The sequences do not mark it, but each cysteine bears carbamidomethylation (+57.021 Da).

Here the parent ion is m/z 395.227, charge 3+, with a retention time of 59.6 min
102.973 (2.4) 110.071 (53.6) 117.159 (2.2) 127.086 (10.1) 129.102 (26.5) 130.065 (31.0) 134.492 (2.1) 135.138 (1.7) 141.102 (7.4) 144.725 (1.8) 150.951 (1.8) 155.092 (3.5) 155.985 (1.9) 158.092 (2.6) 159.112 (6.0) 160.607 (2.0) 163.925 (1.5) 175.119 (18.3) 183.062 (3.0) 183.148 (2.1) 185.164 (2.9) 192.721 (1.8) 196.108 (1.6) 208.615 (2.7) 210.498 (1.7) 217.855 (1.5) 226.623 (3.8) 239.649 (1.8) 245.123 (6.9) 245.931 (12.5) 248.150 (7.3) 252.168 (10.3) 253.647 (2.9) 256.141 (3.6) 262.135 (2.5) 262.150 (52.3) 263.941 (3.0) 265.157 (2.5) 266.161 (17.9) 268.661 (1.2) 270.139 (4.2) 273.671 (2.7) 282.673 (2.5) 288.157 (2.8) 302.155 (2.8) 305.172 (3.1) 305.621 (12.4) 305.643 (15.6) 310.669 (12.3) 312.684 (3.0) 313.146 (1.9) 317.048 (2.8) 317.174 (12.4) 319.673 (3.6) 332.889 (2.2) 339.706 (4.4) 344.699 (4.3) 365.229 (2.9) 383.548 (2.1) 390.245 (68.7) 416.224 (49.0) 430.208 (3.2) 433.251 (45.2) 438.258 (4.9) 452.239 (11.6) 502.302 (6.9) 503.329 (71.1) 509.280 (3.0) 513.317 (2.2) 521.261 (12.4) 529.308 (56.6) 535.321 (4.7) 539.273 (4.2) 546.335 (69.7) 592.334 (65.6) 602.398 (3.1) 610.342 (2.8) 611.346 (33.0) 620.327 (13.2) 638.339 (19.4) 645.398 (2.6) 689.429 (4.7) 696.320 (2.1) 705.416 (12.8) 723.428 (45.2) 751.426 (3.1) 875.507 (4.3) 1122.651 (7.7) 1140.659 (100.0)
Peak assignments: 175.119: y1 +R | 262.150: y2 +S | 433.251: y3 +K[+43.0058] | 546.335: y4 +L | 273.671: y4^2 | 645.398: y5 +V | 266.161: b2 +HK | 452.239: b3 +W | 226.623: b3^2 | 539.273: b4 +S | 270.139: b4^2 | 638.339: b5 +V | 319.673: b5^2 | 751.426: b6 +L | 158.092: y1-NH3 | 245.123: y2-NH3 | 416.224: y3-NH3 | 208.615: y3-NH3^2 | 529.308: y4-NH3 | 265.157: y4-NH3^2 | 248.150: b2-H2O | 521.261: b4-H2O | 620.327: b5-H2O | 310.669: b5-H2O^2 | 610.342: a5 | 723.428: a6 | 592.334: p^2 | 110.071: imm(H)
Best candidate: HKWSVLK[+43.0058]SR
Estimated confidence: high
Alternative assignments: none close
Molecular formula: C53H86N18O13 | Share of listed intensity explained: 51% | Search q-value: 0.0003 | Protein match: Cytochrome c1, heme protein, mitochondrial (Cyc1, Q9D0M3) | Precursor neutral mass: 1182.659 Da

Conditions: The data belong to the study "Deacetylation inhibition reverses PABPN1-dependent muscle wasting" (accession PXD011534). The analysed material came from Mus musculus. Recorded for this sample: genotype: PABPN1 knockdown (shRNA); extract: acetyl-lysine peptide enrichment. Cleavage enzyme: trypsin. MS/MS acquired on Q Exactive.